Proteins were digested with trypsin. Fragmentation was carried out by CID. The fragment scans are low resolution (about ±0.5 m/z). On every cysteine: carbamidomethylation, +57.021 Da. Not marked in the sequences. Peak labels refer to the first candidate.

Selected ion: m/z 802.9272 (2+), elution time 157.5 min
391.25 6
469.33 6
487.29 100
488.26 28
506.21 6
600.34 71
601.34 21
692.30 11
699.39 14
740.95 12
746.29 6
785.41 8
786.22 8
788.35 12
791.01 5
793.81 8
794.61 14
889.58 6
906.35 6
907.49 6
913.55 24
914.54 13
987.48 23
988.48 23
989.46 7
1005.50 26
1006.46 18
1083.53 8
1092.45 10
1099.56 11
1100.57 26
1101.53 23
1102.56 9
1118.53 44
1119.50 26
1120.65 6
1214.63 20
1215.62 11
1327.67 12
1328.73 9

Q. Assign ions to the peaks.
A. y4 = 487.29, y5 = 600.34, y6 = 699.39, y8 = 913.55, y9 = 1099.56, y10 = 1214.63, y11 = 1327.67, b3 = 391.25, b4 = 506.21, b5 = 692.30, b7 = 906.35, b8 = 1005.50, b9 = 1118.53, y4-H2O = 469.33, b6-NH3 = 788.35, b7-NH3 = 889.58, b8-H2O = 987.48, b9-H2O = 1100.57, prec-H2O²⁺ = 793.81, y5 isotope = 601.34, y8 isotope = 914.54, b8 isotope = 1006.46, b9 isotope = 1119.50, y11 isotope = 1328.73

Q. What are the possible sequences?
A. {"NYLDWLTVLPWGK": "99%"}

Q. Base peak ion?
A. m/z 487.29 is due to y4, that is, the last 4 residues (PWGK), charge 1+.

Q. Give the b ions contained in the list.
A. b3, b4, b5, b7, b8 and b9.

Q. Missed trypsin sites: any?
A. No site was missed.

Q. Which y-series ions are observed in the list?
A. y4, y5, y6, y8, y9, y10 and y11.